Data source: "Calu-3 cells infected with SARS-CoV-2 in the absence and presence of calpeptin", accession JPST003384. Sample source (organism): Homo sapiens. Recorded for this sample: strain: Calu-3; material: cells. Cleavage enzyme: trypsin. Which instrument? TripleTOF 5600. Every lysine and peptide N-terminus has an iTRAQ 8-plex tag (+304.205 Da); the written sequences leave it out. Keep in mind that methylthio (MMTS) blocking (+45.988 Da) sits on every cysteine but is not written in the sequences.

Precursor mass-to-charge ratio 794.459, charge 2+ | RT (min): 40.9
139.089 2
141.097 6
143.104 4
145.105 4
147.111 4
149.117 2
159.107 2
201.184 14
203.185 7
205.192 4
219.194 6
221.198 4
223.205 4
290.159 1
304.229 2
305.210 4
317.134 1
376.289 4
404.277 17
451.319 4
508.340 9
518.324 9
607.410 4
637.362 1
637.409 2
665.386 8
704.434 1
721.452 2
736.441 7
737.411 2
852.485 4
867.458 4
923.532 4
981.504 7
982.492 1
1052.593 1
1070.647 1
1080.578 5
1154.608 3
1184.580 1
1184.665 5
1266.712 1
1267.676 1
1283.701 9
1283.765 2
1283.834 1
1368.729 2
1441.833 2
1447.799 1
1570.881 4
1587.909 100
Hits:
1) VNFAMNVGK (0.99)
Modifications: only the fixed ones | Intensity explained: 65% | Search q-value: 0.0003 | Organism: Homo sapiens
Matched peaks: 451.319 [y1]; 508.340 [y2]; 607.410 [y3]; 721.452 [y4]; 852.485 [y5]; 923.532 [y6]; 404.277 [b1]; 518.324 [b2]; 665.386 [b3]; 736.441 [b4]; 867.458 [b5]; 981.504 [b6]; 1080.578 [b7]; 704.434 [y4-NH3]; 376.289 [a1]; 637.409 [a3]; 1052.593 [a7]; 1587.909 [precursor]; 305.210 [cleaved tag]